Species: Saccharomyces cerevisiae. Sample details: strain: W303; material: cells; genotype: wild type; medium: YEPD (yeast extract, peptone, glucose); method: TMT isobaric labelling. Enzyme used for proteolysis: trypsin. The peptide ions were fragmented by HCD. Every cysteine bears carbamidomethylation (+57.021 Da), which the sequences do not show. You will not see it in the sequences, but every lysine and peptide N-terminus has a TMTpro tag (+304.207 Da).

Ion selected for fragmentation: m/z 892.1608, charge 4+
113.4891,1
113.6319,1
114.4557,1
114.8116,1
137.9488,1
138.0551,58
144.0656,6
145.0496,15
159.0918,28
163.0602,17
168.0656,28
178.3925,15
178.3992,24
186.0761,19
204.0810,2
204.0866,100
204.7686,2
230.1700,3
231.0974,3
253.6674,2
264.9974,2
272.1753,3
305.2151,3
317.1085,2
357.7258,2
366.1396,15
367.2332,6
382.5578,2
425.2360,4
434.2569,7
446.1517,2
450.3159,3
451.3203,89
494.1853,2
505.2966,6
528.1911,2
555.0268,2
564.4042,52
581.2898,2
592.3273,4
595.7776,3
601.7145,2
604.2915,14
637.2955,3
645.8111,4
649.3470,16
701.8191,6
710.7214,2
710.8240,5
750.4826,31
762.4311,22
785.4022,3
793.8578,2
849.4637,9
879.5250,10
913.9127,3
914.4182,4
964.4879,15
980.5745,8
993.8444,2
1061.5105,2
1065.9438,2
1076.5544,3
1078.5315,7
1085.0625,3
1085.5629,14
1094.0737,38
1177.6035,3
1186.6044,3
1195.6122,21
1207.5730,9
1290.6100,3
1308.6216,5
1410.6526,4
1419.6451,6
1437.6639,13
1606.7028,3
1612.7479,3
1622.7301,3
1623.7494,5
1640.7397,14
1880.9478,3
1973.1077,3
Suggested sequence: EASGLSDN[Glycan:HexNAc2Hex6]ETEWLK
Match confidence: 0.90
Other candidates: none in contention
PTMs: an N-glycan of composition HexNAc2Hex6 on N8; Chemical formula: C135[13C]14H239N21[15N]4O73; Calculated monoisotopic mass: 3564.6109 Da; Explained intensity: 75%; Protein: Lysophospholipase 1 (PLB1, P39105); Location: 45-58
Fragment ions: 451.3203 [y1 +K], 564.4042 [y2 +L], 750.4826 [y3 +W], 879.5250 [y4 +E], 980.5745 [y5 +T], 434.2569 [b1 +E], 505.2966 [b2 +A], 592.3273 [b3 +S], 649.3470 [b4 +G], 762.4311 [b5 +L], 849.4637 [b6 +S], 964.4879 [b7 +D], 1078.5315 [b8 +N], 1207.5730 [b9 +E], 1308.6216 [b10 +T], 1437.6639 [b11 +E], 1623.7494 [b12 +W], 367.2332 [y3-NH3++], 1061.5105 [b8-NH3], 1290.6100 [b10-H2O], 1419.6451 [b11-H2O], 138.0551 [HexNAc fragment oxonium], 144.0656 [HexNAc fragment oxonium], 168.0656 [HexNAc-2H2O oxonium], 186.0761 [HexNAc-H2O oxonium], 204.0866 [HexNAc oxonium], 366.1396 [HexHexNAc oxonium], 528.1911 [Hex2HexNAc oxonium], 1094.0737 [Y0++], 1195.6122 [Y1++], 231.0974 [internal-ET], 317.1085 [internal-SDN], 446.1517 [internal-SDNE], 159.0918 [imm(W)], 305.2151 [tag ion]